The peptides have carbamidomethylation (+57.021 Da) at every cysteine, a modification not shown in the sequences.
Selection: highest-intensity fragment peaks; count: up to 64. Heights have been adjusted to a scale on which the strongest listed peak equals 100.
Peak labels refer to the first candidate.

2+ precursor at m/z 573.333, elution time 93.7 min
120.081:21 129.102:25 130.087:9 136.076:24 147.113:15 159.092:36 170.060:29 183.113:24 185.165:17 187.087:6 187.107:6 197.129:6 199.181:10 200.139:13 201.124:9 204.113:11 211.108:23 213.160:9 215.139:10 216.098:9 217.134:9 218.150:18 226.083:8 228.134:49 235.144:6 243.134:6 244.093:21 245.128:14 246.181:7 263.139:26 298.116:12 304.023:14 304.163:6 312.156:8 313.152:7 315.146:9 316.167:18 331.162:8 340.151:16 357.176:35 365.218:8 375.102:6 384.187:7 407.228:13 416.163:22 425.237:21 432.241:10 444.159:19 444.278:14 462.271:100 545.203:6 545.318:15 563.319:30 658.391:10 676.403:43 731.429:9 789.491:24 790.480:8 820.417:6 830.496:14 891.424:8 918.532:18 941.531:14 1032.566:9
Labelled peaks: 147.113: y1 +K | 218.150: y2 +A | 365.218: y3 +F | 462.271: y4 +P | 563.319: y5 +T | 676.403: y6 +L | 789.491: y7 +I | 918.532: y8 +E | 1032.566: y9 +N | 228.134: b2 +LN | 357.176: b3 +E | 129.102: y1-H2O | 130.087: y1-NH3 | 201.124: y2-NH3 | 658.391: y6-H2O | 211.108: b2-NH3 | 340.151: b3-NH3 | 200.139: a2 | 197.129: int LT-H2O | 215.139: int LT | 216.098: int NE-CO | 217.134: int PF-CO | 226.083: int NE-H2O | 243.134: int EI | 244.093: int NE | 245.128: int PF | 316.167: int PFA | 120.081: immonium F
Potential peptides:
1) LNEILTPFAK (confidence 0.99)
Elemental formula: C54H88N12O15
Bonds covered: 9 of 9
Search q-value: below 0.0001
Protein match: UDP-N-acetylglucosamine--N-acetylmuramyl-(pentapeptide) pyrophosphoryl-undecaprenol N-acetylglucosamine transferase (murG, A0AAI8ML23)
Position in protein: 129-138

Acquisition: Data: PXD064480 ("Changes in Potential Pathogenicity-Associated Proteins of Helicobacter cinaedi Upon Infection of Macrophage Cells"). The specimen is from Helicobacter cinaedi CCUG 18818 = ATCC BAA-847. Experimental condition: strain: ATCC BAA-847. Protease: trypsin. Analysis was carried out on Q Exactive HF.